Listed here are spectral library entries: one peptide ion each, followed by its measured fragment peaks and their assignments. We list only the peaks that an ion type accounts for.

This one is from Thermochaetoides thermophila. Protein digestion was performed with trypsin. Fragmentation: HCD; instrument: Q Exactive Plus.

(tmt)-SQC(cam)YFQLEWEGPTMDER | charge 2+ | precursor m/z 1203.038
175.1185 35 = y1
230.1691 53 = intact tag
304.1602 100 = y2
317.2006 18 = b1
417.2641 10 = a2
445.2592 22 = b2
577.2926 8 = a3
605.2900 22 = b3
740.3588 10 = a4
768.3528 23 = b4
805.3481 39 = y7
887.4293 9 = a5
915.4231 17 = b5
916.4281 18 = b5 isotope
934.3886 7 = y8
1043.4773 22 = b6
1044.4780 28 = b6 isotope
1120.4702 12 = y9
1156.5656 11 = b7
1249.5181 7 = y10
1250.5132 9 = y10 isotope
1251.5186 9 = y10 2nd isotope
1285.6046 16 = b8
1286.6012 22 = b8 isotope
Confidence: 0.99

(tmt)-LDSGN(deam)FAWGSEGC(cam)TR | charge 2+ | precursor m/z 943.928
175.1186 13 = y1
230.1695 35 = intact tag
276.1655 5 = y2
315.2584 8 = a1
343.2534 14 = b1
458.2799 35 = b2
493.2178 20 = y4
545.3121 7 = b3
602.3337 7 = b4
717.3605 92 = b5
749.2851 5 = y7-17
766.3120 11 = y7
864.4301 16 = b6
934.9204 12 = prec-18(2+)
935.4679 24 = b7
952.3907 11 = y8
1023.4285 11 = y9
1093.5509 6 = a8
1121.5427 8 = b8
1170.4969 100 = y10
1178.5709 5 = b9
1285.5238 8 = y11
1342.5367 5 = y12
1394.6437 6 = b11
1429.5762 21 = y13
1544.6006 10 = y14
Confidence: 0.99

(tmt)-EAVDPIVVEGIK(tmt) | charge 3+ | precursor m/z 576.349
171.1487 7 = internal VV-28
183.1486 7 = internal PI-28
199.1436 6 = internal VV
201.1229 6 = internal VE-28
211.1434 3 = internal PI
229.1175 8 = internal VE
230.1695 15 = intact tag
286.1389 4 = internal AVD
376.2743 63 = y1
430.2485 6 = b2
489.3582 18 = y2
529.3167 12 = b3
546.3797 83 = y3
644.3437 100 = b4
657.4108 9 = y4-18
675.4221 52 = y4
741.3963 45 = b5
774.4908 36 = y5
826.4857 12 = a6
854.4802 83 = b6
873.5590 13 = y6
925.5562 3 = a7
953.5483 29 = b7
Confidence: 0.99

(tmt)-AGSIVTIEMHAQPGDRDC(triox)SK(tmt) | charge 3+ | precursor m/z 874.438
110.0710 46 = imm H
230.1696 30 = intact tag
376.2745 59 = y1
445.2601 9 = b3
463.3065 87 = y2
541.2347 13 = internal PGDRD
558.3440 19 = b4
577.7679 51 = y8(2+)
614.3011 11 = y3
634.8460 41 = b10(2+)
657.4128 31 = b5
670.3647 40 = b11(2+)
734.3937 46 = b12(2+)
740.4485 12 = b6-18
745.8445 13 = y11(2+)
758.4599 36 = b6
868.4388 12 = prec-18(3+)
871.5436 22 = b7
885.4276 20 = y5
1000.5854 80 = b8
1004.5076 46 = b17(2+)
1057.4779 10 = y7
1131.6257 65 = b9
1137.5054 10 = y8-17
1154.5280 100 = y8
1265.5647 13 = y9-17
1268.6853 10 = b10
1282.5850 12 = y9
1353.6261 19 = y10
Confidence: 0.90